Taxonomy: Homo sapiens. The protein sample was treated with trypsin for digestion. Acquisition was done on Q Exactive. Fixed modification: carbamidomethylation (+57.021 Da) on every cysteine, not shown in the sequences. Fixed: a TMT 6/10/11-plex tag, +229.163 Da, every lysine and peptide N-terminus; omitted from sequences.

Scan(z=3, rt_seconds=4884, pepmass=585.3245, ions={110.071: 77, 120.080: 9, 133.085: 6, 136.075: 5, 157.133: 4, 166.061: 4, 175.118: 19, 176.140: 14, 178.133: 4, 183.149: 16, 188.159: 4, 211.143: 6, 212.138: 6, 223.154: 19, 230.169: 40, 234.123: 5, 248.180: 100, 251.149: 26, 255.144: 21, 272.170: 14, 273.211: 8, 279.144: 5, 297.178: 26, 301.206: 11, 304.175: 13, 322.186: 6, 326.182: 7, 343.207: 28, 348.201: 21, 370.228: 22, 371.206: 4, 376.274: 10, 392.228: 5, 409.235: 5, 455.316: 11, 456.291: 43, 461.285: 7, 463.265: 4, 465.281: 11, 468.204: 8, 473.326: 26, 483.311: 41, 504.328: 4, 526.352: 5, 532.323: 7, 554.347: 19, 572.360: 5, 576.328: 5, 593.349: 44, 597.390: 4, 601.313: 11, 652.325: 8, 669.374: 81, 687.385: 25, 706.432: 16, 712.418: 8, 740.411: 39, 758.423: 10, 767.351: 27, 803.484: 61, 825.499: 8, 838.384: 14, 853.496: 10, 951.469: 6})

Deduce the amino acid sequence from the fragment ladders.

Precursor m/z = 585.3245, charge = 3+, neutral mass = 1752.952 Da.

Stepping through the y ions from the C-terminus, beginning from water plus a proton (19.018):
y1 175.118: +156.100 = R
y2 272.170: +97.052 = P
y3 343.207: +71.037 = A
y4 456.291: +113.084 = L/I
y5 593.349: +137.058 = H
y6 706.432: +113.083 = L/I
y7 803.484: +97.052 = P
Step from the final y ion to the whole peptide (MH+): 950.47 = an unresolved gap

From a start of one proton (1.007), the b ions read from the N-terminal end:
b1 301.206: +300.199 = A with the terminal +229.16
b2 468.204: +166.998 = S(+79.97)
b4 652.325: +184.121 = a gap (could be A + L/I, in either order)
b5 767.351: +115.026 = D
b6 838.384: +71.033 = A
b7 951.469: +113.085 = L/I

Combined: AS[Phospho][gap 184.121]DALPLHLAPR. These steps give only the mass of each gap. Mass does not tell L from I, so L stands for either.

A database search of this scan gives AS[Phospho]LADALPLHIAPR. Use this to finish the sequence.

LA accounts for the 184.121 gap (calc. 184.121).
Its calculated mass is 1752.949 Da, and the precursor gives 1752.952.

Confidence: 0.99
Ion assignments:
110.071,Imm-H
175.118,y1
183.149,internal LP-CO
211.143,internal LP
223.154,internal LH-CO
230.169,intact tag
251.149,internal LH
255.144,y2-NH3
272.170,y2
273.211,a1
297.178,y5++
301.206,b1
322.186,internal HIA
326.182,y3-NH3
343.207,y3
348.201,internal PLH
370.228,b2-H3PO4
456.291,y4
461.285,internal LPLH
468.204,b2
483.311,b3-H3PO4
532.323,internal PLHIA
554.347,b4-H3PO4
576.328,y5-NH3
593.349,y5
652.325,b4
669.374,b5-H3PO4
706.432,y6
740.411,b6-H3PO4
767.351,b5
803.484,y7
838.384,b6
853.496,b7-H3PO4
951.469,b7